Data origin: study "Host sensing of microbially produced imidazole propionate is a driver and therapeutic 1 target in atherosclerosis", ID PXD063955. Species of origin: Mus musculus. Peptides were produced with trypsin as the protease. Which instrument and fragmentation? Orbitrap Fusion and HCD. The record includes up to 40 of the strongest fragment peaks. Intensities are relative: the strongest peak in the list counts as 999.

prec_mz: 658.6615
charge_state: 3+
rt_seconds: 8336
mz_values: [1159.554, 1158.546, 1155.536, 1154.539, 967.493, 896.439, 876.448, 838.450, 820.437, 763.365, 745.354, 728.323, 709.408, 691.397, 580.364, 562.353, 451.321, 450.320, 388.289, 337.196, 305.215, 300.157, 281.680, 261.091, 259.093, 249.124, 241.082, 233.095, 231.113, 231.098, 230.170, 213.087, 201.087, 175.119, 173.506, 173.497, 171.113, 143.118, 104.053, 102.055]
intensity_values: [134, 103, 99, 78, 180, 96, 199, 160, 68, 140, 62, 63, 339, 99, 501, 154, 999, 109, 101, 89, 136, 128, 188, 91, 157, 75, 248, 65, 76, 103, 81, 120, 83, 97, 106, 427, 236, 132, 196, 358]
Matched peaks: 102.055 [imm(E)], 104.053 [imm(M)], 143.118 [a2], 171.113 [b2], 201.087 [int. AE], 231.098 [int. EE-CO], 231.113 [int. FT-H2O], 233.095 [int. ME-CO], 241.082 [int. EE-H2O], 249.124 [int. FT], 259.093 [int. EE], 261.091 [int. ME], 281.680 [y2-H2O++], 300.157 [b3], 305.215 [intact tag], 451.321 [y1], 562.353 [y2-H2O], 580.364 [y2], 691.397 [y3-H2O], 709.408 [y3], 745.354 [b7-H2O], 763.365 [b7], 820.437 [y4-H2O], 838.450 [y4], 876.448 [b8], 967.493 [y5]
Sequence: VAEFTTNLMEEEEK(tmtpro)
Estimated probability: 99%
Alternatives: none in contention
Calculated monoisotopic mass: 1972.9624 Da | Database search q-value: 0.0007 | From protein: Myosin-9 (Myh9, Q8VDD5) | Protein positions: 1001-1014 | Residues the ladder does not order: V1-A2, F4-N7